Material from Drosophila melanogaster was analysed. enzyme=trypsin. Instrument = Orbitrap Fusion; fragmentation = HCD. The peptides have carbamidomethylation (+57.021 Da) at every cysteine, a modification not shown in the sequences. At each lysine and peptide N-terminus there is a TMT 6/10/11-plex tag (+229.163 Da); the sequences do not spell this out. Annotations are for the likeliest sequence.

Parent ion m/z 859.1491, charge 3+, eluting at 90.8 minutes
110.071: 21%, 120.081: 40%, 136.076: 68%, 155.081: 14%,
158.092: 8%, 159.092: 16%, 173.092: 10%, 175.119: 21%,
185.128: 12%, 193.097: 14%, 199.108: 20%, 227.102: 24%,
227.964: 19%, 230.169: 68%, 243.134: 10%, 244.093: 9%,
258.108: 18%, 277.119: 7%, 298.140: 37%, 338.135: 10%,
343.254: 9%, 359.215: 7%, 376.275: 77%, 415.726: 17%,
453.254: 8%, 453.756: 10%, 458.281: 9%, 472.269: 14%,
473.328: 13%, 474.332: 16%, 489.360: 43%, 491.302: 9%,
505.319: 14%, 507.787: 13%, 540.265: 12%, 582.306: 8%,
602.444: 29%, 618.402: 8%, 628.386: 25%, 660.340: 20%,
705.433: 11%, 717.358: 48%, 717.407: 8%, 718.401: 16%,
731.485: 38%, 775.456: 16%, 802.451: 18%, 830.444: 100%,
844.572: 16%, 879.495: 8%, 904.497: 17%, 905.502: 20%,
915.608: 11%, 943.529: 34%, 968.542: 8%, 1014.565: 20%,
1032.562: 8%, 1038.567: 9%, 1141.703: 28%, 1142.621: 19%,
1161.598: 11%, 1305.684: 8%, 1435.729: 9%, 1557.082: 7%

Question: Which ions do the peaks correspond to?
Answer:
376.275	y1 +K
489.360	y2 +L
602.444	y3 +I
731.485	y4 +E
844.572	y5 +L
915.608	y6 +A
1141.703	y8 +PE
717.407	y10^2 +YE
359.215	b1 +E
458.281	b2 +V
660.340	b4 +SD
717.358	b5 +G
830.444	b6 +I
943.529	b7 +I
1014.565	b8 +A
1142.621	b10 +AG
1305.684	b11 +Y
802.451	a6
185.128	internal-IA
199.108	internal-EP-CO
227.102	internal-EP
243.134	internal-LE
298.140	internal-PEA
540.265	internal-PEALE
136.076	immonium Y
230.169	tag ion

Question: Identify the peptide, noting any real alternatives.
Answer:
  EVSDGIIAAGYEPEALEILK [very high, 99%]

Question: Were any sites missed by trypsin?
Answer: It has none.